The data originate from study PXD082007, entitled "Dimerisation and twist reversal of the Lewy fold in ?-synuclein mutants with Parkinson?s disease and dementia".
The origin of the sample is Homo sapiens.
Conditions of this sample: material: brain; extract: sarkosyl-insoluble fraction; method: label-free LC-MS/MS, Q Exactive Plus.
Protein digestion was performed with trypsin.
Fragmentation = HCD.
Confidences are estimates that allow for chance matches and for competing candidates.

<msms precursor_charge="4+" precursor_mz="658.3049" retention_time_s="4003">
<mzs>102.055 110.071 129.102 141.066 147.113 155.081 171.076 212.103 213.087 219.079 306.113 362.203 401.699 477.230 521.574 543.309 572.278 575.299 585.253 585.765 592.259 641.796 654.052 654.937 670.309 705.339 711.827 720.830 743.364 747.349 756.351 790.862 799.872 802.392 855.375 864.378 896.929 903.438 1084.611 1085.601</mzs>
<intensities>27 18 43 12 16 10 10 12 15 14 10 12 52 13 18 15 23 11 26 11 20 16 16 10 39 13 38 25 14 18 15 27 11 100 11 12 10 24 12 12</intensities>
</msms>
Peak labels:
- y1 +K, 147.11
- y4 +GAS, 362.20
- y5 +D, 477.23
- y6 +D, 592.26
- y7 +L, 705.34
- y8 +P, 802.39
- y8(2+), 401.70
- y9 +T, 903.44
- b11(2+), 585.25
- b12(2+) +L, 641.80
- b13(2+) +G, 670.31
- b14(2+) +T, 720.83
- b15(2+) +A, 756.35
- b16(2+) +S, 799.87
- b17(2+) +E, 864.38
- y1-H2O, 129.10
- b14-H2O(2+), 711.83
- b15-H2O(2+), 747.35
- b16-H2O(2+), 790.86
- b17-H2O(2+), 855.38
- precursor-NH3(4+), 654.05
- imm E, 102.06
- imm H, 110.07
Interpretation: KAVTDTHEN(+0.98)GDLGTASETPLDDGASK
Probability: 0.85
Close rivals: other (confidence 0.15)
Modifications: deamidation on N9 | Precursor mass error: -3.3 ppm | Cleavages seen: 13 of 25 | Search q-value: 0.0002 | From protein: Golgi-associated PDZ and coiled-coil motif-containing protein (GOPC, Q9HD26) | Residues: 424-449 | Species: Homo sapiens | Residues the ladder does not order: K1-D11, G23-S25